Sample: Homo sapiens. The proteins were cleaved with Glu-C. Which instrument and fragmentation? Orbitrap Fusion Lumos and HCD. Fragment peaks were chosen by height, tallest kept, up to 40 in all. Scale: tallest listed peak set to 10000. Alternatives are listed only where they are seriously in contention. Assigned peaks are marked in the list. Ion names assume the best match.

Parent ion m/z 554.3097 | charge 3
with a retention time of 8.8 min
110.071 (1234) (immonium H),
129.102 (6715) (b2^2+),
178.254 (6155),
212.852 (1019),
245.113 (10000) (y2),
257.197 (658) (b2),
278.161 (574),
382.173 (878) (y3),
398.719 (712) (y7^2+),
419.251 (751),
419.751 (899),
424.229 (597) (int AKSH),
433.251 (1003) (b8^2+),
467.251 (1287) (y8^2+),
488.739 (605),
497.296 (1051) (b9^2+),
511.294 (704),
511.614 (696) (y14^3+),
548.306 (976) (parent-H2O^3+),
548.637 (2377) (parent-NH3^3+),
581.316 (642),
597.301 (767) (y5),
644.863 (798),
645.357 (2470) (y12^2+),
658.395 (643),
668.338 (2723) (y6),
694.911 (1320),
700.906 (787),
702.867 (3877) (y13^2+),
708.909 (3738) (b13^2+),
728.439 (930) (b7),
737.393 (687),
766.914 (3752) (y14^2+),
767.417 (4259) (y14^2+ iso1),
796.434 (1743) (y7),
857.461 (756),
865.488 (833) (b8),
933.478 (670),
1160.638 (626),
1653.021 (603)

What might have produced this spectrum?
KKDSVVAHKAKSHPE
Estimated confidence: confident
Could also be: none